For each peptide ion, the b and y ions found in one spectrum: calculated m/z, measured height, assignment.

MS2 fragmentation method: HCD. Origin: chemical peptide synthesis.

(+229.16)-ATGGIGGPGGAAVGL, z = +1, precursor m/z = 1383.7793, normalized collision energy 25
301.207 5 b1
402.255 6 b2
459.276 4 b3
516.298 8 b4
629.382 51 b5
641.362 17 y8
686.403 24 b6
698.383 8 y9
743.425 38 b7
755.405 13 y10
840.478 3 b8
868.489 3 y11
897.499 12 b9
925.510 3 y12
954.521 16 b10
982.532 6 y13
1025.558 41 b11
1083.579 8 y14
1096.595 51 b12
1195.663 100 b13
1252.685 20 b14

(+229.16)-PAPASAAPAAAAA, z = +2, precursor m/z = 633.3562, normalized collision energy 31
161.092 5 y2
232.129 2 y3
303.166 2 y4
471.256 9 y6
653.382 5 b5
724.419 17 b6
795.456 100 b7
963.546 5 b9
1034.583 4 b10
1105.620 2 b11

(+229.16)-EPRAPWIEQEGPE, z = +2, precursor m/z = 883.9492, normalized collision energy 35
148.060 2 y1
245.113 100 y2
302.135 38 y3
359.213 57 b1
431.177 5 y4
483.772 10 b6(2+)
540.314 12 b7(2+)
559.236 4 y5
604.835 47 b8(2+)
612.367 11 b3
668.864 43 b9(2+)
683.404 8 b4
688.278 1 y6
704.846 1 y12(2+)
733.385 64 b10(2+)
761.896 47 b11(2+)
810.423 5 b12(2+)
966.536 7 b6
1079.620 10 b7
1084.495 2 y9
1208.662 15 b8
1336.721 6 b9
1408.686 17 y12
1465.764 7 b10
1522.785 5 b11

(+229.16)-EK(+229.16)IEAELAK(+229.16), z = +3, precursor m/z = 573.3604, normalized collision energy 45
358.739 41 b2(2+)
359.213 55 b1
376.276 75 y1
415.281 24 b3(2+)
447.313 83 y2
479.802 100 b4(2+)
515.321 45 b5(2+)
560.397 39 y3
579.842 87 b6(2+)
636.384 17 b7(2+)
671.903 4 b8(2+)
680.434 8 y8(2+)
689.440 26 y4
716.471 21 b2
760.477 36 y5
829.555 10 b3
889.519 27 y6
958.597 29 b4
1029.635 16 b5
1158.677 31 b6
1271.761 5 b7

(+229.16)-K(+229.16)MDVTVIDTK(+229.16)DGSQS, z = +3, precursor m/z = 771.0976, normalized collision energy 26
234.108 6 y2
294.218 5 b1(2+)
359.738 3 b2(2+)
417.251 100 b3(2+)
466.786 19 b4(2+)
476.251 2 y7(2+)
493.189 6 y5
517.309 51 b5(2+)
533.764 4 y8(2+)
566.844 80 b6(2+)
587.428 2 b1
590.306 8 y9(2+)
623.386 51 b7(2+)
680.899 63 b8(2+)
690.364 2 y11(2+)
731.423 12 b9(2+)
833.496 5 b3
850.447 9 y6
910.052 13 b10(2+)
932.564 3 b4
951.494 25 y7
967.565 4 b11(2+)
996.076 6 b12(2+)
1033.612 4 b5
1039.592 6 b13(2+)
1066.521 26 y8
1132.680 4 b6
1179.605 19 y9
1245.764 2 b7
1278.674 5 y10
1360.791 3 b8
1379.722 4 y11
1478.790 9 y12

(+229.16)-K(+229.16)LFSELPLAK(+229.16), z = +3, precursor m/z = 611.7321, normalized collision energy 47
294.218 36 b1(2+)
329.228 4 y4(2+)
350.760 37 b2(2+)
376.276 66 y1
424.294 60 b3(2+)
447.313 100 y2
467.810 53 b4(2+)
532.331 80 b5(2+)
560.397 47 y3
587.428 31 b1
588.873 13 b6(2+)
637.400 2 b7(2+)
657.450 66 y4
700.512 11 b2
770.534 6 y5
847.581 9 b3
934.613 9 b4
986.608 2 y7
1063.655 17 b5
1133.677 1 y8
1176.739 2 b6
1246.761 1 y9

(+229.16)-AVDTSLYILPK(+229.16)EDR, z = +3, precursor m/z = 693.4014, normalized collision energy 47
175.119 92 y1
290.146 35 y2
301.207 70 b1
400.276 40 b2
419.188 6 y3
437.253 7 y5(2+)
493.795 2 y6(2+)
515.303 100 b3
616.350 38 b4
703.382 87 b5
776.446 2 y4
816.466 37 b6
873.499 22 y5
952.543 4 b13(2+)
979.530 13 b7
986.583 8 y6
1092.614 1 b8
1099.667 6 y7
1262.731 6 y8
1375.815 1 y9

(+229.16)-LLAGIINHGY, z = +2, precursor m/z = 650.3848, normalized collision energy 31
182.081 1 y1
239.103 3 y2
343.254 16 b1
376.162 44 y3
456.338 14 b2
490.204 18 y4
527.375 16 b3
531.337 36 b8(2+)
559.848 43 b9(2+)
584.397 40 b4
603.289 6 y5
697.481 91 b5
773.394 3 y7
810.565 59 b6
844.431 3 y8
924.608 100 b7
957.515 4 y9

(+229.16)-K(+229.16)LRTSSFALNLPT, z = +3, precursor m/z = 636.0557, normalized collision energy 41
120.066 2 y1
217.118 100 y2
330.202 3 y3
428.810 2 b3(2+)
566.366 7 b6(2+)
587.428 2 b1
639.900 32 b7(2+)
675.419 89 b8(2+)
731.961 42 b9(2+)
788.982 93 b10(2+)
845.524 2 b11(2+)
1278.793 1 b7
1349.831 4 b8
1576.958 2 b10

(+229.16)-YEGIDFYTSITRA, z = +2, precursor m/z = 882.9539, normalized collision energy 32
246.156 3 y2
347.204 8 y3
393.234 40 b1
460.288 4 y4
522.276 44 b2
547.320 7 y5
648.367 8 y6
692.382 12 b4
807.409 100 b5
811.431 8 y7
838.430 36 b12(2+)
954.477 24 b6
958.499 82 y8
1073.526 15 y9
1117.540 12 b7
1186.610 3 y10
1218.588 6 b8
1243.632 22 y11
1305.620 4 b9
1372.674 12 y12
1418.704 2 b10

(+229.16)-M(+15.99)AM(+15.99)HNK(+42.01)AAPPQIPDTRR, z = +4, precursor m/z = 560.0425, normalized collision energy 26
175.119 17 y1
216.638 61 y3(2+)
322.677 48 y5(2+)
339.500 1 b6(3+)
360.537 2 y9(3+)
363.179 2 b7(3+)
366.672 11 b4(2+)
379.219 5 y6(2+)
386.858 7 b8(3+)
419.209 8 b9(3+)
423.694 25 b5(2+)
432.268 9 y3
448.243 3 b2
464.597 5 y12(3+)
491.775 5 y8(2+)
502.611 18 y13(3+)
508.746 25 b6(2+)
540.301 100 y9(2+)
547.295 5 y4
548.297 34 y14(3+)
575.820 45 y10(2+)
579.784 70 b8(2+)
595.278 8 b3
597.309 2 y15(3+)
611.339 90 y11(2+)
620.988 3 y16(3+)
628.310 10 b9(2+)
644.347 48 y5
688.350 2 b16(3+)
696.391 46 y12(2+)
732.337 9 b4
740.866 14 b11(2+)
753.413 25 y13(2+)
797.408 4 b12(2+)
1087.523 2 b7